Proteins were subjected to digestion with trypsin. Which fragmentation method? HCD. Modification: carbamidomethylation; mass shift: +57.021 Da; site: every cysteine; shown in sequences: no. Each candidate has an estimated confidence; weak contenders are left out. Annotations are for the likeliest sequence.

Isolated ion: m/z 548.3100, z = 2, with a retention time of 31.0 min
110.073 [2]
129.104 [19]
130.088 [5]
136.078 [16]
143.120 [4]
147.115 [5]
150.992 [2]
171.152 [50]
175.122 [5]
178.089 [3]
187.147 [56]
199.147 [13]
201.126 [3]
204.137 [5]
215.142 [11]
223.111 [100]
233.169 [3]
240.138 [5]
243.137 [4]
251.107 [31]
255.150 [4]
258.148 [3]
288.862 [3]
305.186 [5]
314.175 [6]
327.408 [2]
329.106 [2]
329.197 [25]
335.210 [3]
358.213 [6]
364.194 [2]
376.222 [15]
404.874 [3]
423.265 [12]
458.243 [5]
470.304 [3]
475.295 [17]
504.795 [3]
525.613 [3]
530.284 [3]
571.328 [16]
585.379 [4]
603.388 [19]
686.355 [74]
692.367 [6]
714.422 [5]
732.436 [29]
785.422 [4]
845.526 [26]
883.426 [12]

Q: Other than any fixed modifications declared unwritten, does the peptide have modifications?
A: None to report.

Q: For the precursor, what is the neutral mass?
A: The neutral mass is 1094.605 Da, from (m/z − 1.00728) × 2.

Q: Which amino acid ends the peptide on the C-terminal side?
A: Lysine (K)

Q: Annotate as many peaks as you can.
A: 147.115 = y1 +K, 204.137 = y2 +G, 305.186 = y3 +T, 376.222 = y4 +A, 475.295 = y5 +V, 603.388 = y6 +K, 732.436 = y7 +E, 845.526 = y8 +L, 423.265 = y8^2, 504.795 = y9^2 +Y, 251.107 = b2 +SY, 364.194 = b3 +L, 129.104 = y1-18, 130.088 = y1-17, 358.213 = y4-18, 585.379 = y6-18, 714.422 = y7-18, 223.111 = a2, 215.142 = int. LE-28, 240.138 = int. EK-18, 243.137 = int. LE, 258.148 = int. EK, 470.304 = int. LEKV, 136.078 = imm Y

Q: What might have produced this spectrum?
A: SYLEKVATGK (prob. 0.99)

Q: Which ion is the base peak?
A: Peak m/z 223.111 -> a2: the first 2 residues (SY), charge 1+, minus CO.

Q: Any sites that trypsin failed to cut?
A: 1: after K5.

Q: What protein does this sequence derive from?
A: 26S proteasome non-ATPase regulatory subunit 7 (PSMD7, P51665), residues 210 to 219.

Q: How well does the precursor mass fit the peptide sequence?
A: The calculated m/z is 548.3059, so the error is +7.5 ppm.